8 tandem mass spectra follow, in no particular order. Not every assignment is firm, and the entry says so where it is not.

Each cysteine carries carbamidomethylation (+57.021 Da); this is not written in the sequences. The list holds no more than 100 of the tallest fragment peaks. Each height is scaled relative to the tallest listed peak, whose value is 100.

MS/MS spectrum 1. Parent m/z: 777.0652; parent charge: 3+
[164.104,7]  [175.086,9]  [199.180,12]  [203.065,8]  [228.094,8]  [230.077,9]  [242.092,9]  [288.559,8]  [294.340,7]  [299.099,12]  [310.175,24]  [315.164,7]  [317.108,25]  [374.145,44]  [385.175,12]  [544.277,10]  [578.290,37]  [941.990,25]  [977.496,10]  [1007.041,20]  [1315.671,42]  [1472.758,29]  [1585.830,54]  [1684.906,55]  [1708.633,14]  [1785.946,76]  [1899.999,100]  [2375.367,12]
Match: SN(+0.98)NLNTVIFQIRPTADAYYK [85%] / something unlisted [15%]
Modifications: deamidation on N2
Bonds covered: 8 of 19
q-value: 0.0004
Ion assignments: 203.065 -> b2+ | 230.077 -> int. N(+0.98)N | 299.099 -> b3-H2O+ | 310.175 -> y2+ | 315.164 -> int. NTV | 317.108 -> b3+ | 385.175 -> int. PTAD | 544.277 -> y4+ | 941.990 -> y16-NH3++ | 1007.041 -> y17++ | 1472.758 -> y12+ | 1585.830 -> y13+ | 1684.906 -> y14+ | 1899.999 -> y16+

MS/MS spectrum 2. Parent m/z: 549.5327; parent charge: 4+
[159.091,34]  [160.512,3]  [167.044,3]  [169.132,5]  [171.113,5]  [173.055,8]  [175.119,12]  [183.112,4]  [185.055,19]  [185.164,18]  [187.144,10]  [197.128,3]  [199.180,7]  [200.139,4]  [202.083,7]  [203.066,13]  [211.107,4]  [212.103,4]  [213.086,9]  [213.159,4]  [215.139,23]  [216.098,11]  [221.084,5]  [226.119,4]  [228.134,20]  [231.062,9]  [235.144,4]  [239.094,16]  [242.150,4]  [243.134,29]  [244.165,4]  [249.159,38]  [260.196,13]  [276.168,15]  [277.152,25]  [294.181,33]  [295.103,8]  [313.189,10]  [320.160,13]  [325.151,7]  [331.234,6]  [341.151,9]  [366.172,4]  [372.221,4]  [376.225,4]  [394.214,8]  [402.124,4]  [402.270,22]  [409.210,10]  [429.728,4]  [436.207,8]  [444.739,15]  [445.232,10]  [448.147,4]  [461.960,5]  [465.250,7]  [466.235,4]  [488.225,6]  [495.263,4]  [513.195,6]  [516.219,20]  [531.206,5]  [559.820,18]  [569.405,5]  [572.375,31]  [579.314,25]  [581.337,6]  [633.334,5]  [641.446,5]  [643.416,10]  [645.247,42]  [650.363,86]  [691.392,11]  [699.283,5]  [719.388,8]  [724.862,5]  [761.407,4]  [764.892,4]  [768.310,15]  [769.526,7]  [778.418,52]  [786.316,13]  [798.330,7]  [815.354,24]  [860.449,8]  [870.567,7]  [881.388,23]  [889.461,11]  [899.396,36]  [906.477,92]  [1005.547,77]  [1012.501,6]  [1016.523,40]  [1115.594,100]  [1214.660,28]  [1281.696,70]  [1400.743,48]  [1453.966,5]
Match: DKDGN(+0.98)NLGVYLVQSYRPAGK [85%] / DKDGNN(+0.98)LGVYLVQSYRPAGK [10%]
The site of the modification is ambiguous.
Modifications: deamidation on N5
Bonds covered: 11 of 19
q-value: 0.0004
Ion assignments, assuming the first: 226.119 -> b2-H2O+ | 320.160 -> int. GVY | 372.221 -> y4+ | 376.225 -> int. VYL | 402.124 -> int. DGN(+0.98)N | 444.739 -> y8-H2O++ | 445.232 -> y8-NH3++ | 513.195 -> b5-H2O+ | 531.206 -> b5+ | 559.820 -> y10++ | 645.247 -> b6+ | 691.392 -> y6+ | 719.388 -> y13++ | 778.418 -> y7+ | 798.330 -> b8-NH3+ | 815.354 -> b8+ | 889.461 -> y8-NH3+ | 906.477 -> y8+ | 1005.547 -> y9+ | 1281.696 -> y11+

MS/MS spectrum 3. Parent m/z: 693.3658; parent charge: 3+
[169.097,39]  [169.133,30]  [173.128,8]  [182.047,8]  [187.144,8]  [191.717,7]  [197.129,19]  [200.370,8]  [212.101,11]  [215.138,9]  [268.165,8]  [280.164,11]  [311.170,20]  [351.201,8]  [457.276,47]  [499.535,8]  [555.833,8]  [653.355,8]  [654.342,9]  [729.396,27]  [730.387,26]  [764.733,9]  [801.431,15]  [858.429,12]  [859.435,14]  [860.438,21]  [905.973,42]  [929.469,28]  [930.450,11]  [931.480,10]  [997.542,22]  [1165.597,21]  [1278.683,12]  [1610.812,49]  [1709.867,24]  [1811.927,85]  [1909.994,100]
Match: unidentified

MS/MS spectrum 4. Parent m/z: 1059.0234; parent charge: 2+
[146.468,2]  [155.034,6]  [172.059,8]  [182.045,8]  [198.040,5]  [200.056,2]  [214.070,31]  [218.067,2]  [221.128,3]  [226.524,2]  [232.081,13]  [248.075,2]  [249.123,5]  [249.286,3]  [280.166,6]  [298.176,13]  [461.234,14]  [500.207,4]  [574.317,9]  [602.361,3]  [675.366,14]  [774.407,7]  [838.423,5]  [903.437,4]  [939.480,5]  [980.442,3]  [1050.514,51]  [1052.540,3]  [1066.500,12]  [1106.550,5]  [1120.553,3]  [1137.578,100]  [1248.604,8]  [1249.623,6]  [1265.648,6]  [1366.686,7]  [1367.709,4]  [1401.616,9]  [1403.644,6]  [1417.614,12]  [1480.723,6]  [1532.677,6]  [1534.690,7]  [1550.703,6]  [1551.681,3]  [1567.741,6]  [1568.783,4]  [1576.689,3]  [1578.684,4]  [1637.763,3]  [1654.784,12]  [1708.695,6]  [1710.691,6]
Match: ITTFSSNTQPTTYTLNEAK [99%]
Modifications: none
Bonds covered: 11 of 18
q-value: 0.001
Ion assignments: 221.128 -> int. TF-CO | 249.123 -> int. TF | 298.176 -> b3-H2O+ | 461.234 -> y4+ | 574.317 -> y5+ | 675.366 -> y6+ | 838.423 -> y7+ | 939.480 -> y8+ | 1050.514 -> parent-NH3++ | 1120.553 -> y10-NH3+ | 1137.578 -> y10+ | 1248.604 -> y11-NH3+ | 1265.648 -> y11+ | 1366.686 -> y12+ | 1480.723 -> y13+ | 1567.741 -> y14+ | 1637.763 -> y15-NH3+ | 1654.784 -> y15+

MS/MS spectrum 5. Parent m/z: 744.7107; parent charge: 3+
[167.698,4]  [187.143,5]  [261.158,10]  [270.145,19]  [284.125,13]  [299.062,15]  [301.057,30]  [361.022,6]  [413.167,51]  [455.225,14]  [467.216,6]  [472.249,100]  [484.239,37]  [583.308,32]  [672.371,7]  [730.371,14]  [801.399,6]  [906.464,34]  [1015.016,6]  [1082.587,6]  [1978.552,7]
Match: (+42.01)-INVDVFAPGEEIYATVPNNK [40%] / something unlisted [60%]
Ion assignments: 261.158 -> y2+ | 270.145 -> b2+ | 284.125 -> int. PGE | 413.167 -> int. PGEE | 455.225 -> y4-NH3+ | 467.216 -> b4-NH3+ | 472.249 -> y4+ | 484.239 -> b4+ | 583.308 -> b5+ | 672.371 -> y6+ | 730.371 -> b6+ | 801.399 -> b7+ | 906.464 -> y8+

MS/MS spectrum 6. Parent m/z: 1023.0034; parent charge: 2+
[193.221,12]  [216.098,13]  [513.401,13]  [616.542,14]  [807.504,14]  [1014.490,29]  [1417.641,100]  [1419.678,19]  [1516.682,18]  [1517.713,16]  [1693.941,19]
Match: VTISQVSGCVSSK(+27.99)EFNFK [20%] / VTISQVSGCVSS(+27.99)KEFNFK [10%] / VTISQVSGCVS(+27.99)SKEFNFK [10%] / something unlisted [60%]
The site of the modification is ambiguous.
Ion assignments, assuming the first: 216.098 -> int. SQ | 1014.490 -> y8+ | 1417.641 -> y12+ | 1516.682 -> y13+

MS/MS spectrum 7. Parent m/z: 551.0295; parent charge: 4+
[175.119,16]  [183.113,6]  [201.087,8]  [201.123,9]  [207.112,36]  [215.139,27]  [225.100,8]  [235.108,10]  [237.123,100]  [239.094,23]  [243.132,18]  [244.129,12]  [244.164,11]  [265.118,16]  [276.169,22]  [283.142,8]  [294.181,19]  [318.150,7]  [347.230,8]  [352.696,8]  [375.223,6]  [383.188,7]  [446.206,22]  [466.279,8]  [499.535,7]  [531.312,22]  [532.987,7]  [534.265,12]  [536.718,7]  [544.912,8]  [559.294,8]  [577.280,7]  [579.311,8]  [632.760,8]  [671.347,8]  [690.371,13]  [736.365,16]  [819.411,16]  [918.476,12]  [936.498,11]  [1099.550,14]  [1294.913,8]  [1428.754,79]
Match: M(+15.99)GLQLTAEEIYSIN(+0.98)HHSLK [85%] / something unlisted [15%]
Modifications: oxidation on M1 and deamidation on N14
Bonds covered: 8 of 18
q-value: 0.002
Ion assignments: 318.150 -> b3+ | 347.230 -> y3+ | 446.206 -> b4+ | 466.279 -> y4-H2O+ | 559.294 -> b5+ | 671.347 -> y11++ | 736.365 -> y6+ | 918.476 -> y8-H2O+ | 936.498 -> y8+ | 1099.550 -> y9+

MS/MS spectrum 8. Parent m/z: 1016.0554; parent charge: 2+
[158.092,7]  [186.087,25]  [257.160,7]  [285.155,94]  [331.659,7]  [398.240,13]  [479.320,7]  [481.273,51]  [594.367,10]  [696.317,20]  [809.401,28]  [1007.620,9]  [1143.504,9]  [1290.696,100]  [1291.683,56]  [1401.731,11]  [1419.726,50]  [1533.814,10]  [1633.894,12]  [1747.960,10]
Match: NAVLTIEPGTLIIGDFETK [90%]
Modifications: none
Bonds covered: 7 of 18
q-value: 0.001
Ion assignments: 158.092 -> a2+ | 186.087 -> b2+ | 257.160 -> a3+ | 285.155 -> b3+ | 398.240 -> b4+ | 481.273 -> b5-H2O+ | 594.367 -> b6-H2O+ | 696.317 -> y6+ | 809.401 -> y7+ | 1290.696 -> y12+ | 1401.731 -> y13-H2O+ | 1419.726 -> y13+ | 1633.894 -> y15+

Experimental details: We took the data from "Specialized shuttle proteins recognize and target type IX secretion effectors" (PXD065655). The sample was taken from Flavobacterium johnsoniae. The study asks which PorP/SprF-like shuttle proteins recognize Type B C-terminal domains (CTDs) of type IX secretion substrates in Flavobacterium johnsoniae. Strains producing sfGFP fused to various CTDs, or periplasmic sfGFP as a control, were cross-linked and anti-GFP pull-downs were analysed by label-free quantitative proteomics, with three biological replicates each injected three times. The peptides result from digestion with trypsin. Run on Q Exactive Plus. Peaks come from MaxQuant's processed lists, in which most multiply charged fragments are given as 1+.